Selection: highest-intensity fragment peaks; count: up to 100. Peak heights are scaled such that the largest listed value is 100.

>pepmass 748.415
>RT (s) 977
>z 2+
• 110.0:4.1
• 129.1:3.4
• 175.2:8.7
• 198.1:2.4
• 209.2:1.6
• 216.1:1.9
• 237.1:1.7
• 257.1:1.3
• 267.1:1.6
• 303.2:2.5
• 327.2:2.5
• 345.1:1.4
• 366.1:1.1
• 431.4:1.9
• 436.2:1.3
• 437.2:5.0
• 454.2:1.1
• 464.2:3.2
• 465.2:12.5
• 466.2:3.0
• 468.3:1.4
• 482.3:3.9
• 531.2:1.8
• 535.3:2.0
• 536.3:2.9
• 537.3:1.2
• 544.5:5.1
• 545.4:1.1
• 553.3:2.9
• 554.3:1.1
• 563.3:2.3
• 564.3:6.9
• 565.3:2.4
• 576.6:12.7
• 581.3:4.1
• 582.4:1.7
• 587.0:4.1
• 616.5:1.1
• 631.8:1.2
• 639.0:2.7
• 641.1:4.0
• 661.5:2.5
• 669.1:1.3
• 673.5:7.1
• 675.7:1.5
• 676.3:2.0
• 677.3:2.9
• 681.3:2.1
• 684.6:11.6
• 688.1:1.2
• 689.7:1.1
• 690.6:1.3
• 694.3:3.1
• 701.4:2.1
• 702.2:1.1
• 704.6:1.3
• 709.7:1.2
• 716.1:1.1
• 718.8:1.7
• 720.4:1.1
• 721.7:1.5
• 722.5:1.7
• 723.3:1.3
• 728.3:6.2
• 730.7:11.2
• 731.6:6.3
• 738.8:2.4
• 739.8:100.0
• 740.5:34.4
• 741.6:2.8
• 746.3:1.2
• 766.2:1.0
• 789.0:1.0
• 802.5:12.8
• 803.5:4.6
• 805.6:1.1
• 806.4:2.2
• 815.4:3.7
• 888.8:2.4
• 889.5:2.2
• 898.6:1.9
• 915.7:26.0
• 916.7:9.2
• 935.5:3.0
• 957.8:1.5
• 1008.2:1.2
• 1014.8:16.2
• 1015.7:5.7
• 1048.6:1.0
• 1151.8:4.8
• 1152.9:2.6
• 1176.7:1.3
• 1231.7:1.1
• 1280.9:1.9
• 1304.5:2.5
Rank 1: QSEHVIEELKKR
Assignment confidence: almost certain, 99%
Other candidates: none
Mods: none
Formula: C64H110N20O21
Intensity explained: 66%
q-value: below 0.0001
Organism: Toxoplasma gondii
Ion assignments: y1 (175.2) | y2 (303.2) | y4 (544.5) | y5 (673.5) | y6 (802.5) | y7 (915.7) | y8 (1014.8) | y9 (1151.8) | y9^2+ (576.6) | y10^2+ (641.1) | y11^2+ (684.6) | b4 (482.3) | b5 (581.3) | b6 (694.3) | b2-H2O (198.1) | b3-H2O (327.2) | b4-H2O (464.2) | b4-NH3 (465.2) | b5-H2O (563.3) | b5-NH3 (564.3) | b6-H2O (676.3) | b6-NH3 (677.3) | b7-NH3 (806.4) | b8-NH3 (935.5) | a5 (553.3) | prec-H2O^2+ (739.8) | H immonium (110.0) | b4-NH3 M+1 (466.2) | y4 M+1 (545.4) | b5-NH3 M+1 (565.3) | b5 M+1 (582.4) | y6 M+1 (803.5) | y7 M+1 (916.7) | y8 M+1 (1015.7) | y9 M+1 (1152.9)

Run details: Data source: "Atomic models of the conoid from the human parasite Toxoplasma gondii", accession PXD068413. The analysed material came from Toxoplasma gondii. Digested with trypsin. Recorded on Orbitrap Eclipse. Fragments were measured at unit resolution, so match them within 0.5 m/z.